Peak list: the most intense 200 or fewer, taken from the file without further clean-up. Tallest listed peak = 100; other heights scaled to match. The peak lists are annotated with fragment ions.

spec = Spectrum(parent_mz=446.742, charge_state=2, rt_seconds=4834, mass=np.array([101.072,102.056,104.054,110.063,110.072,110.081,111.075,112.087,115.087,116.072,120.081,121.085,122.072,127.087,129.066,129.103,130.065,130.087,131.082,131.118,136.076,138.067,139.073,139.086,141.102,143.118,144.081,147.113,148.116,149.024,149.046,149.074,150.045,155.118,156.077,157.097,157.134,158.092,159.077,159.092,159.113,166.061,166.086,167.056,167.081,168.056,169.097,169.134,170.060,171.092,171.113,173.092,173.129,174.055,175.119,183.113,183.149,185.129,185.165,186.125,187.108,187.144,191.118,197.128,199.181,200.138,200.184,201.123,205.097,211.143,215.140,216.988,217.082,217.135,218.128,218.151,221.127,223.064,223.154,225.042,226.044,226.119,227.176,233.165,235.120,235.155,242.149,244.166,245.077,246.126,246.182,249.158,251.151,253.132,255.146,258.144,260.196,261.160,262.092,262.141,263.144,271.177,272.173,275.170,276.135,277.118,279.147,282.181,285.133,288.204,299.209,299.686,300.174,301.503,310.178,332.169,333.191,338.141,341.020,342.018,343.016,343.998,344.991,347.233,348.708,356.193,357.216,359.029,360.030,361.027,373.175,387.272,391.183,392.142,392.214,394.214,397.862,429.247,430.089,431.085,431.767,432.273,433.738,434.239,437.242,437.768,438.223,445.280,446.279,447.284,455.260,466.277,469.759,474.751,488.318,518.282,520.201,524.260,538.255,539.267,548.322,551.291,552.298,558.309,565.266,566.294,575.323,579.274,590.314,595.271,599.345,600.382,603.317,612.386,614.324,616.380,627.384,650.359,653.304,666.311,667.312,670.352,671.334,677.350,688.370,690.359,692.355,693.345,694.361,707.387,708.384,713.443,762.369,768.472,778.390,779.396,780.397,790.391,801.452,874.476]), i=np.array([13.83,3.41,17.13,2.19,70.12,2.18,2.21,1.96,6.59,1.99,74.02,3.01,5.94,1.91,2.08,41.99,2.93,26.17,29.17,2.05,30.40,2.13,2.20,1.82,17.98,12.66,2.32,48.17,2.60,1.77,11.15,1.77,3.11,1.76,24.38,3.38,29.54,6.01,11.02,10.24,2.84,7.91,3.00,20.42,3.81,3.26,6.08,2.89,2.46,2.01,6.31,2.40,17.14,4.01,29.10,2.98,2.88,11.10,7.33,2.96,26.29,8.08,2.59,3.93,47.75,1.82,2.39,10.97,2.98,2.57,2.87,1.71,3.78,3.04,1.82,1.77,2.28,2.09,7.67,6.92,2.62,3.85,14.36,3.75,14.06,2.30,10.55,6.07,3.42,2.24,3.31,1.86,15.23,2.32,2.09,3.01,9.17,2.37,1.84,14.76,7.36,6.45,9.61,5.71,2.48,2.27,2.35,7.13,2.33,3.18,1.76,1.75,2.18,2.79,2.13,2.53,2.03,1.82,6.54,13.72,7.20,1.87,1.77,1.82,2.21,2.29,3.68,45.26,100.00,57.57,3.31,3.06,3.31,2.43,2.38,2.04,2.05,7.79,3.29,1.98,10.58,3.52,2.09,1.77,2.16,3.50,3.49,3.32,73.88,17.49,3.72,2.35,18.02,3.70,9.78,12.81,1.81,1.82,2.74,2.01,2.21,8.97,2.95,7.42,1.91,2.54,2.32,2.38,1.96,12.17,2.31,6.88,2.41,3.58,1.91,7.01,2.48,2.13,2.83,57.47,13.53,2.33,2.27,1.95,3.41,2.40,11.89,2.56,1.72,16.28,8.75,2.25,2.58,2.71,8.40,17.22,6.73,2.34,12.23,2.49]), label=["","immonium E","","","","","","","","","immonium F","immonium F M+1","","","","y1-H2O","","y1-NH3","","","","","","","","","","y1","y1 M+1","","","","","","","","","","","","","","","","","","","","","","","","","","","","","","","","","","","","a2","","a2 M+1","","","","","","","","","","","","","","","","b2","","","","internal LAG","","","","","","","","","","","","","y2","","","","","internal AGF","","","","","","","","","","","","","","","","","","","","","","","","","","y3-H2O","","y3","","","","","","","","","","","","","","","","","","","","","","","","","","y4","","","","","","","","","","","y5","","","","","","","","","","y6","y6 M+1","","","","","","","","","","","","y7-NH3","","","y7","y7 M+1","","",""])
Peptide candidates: {"LLAGFEDK": "firm, 99%"}
Mods: none
Elemental formula: C41H65N9O13
Calculated monoisotopic mass: 891.4702 Da
Cleavages seen: 7 of 7
Measured neutral mass: 891.469 Da
Stretches of unproven order: none

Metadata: The sample: organism: Gallus gallus; fraction: high-pH fraction 7. The digestion used trypsin. Spectra were acquired by HCD fragmentation; the instrument was Q Exactive.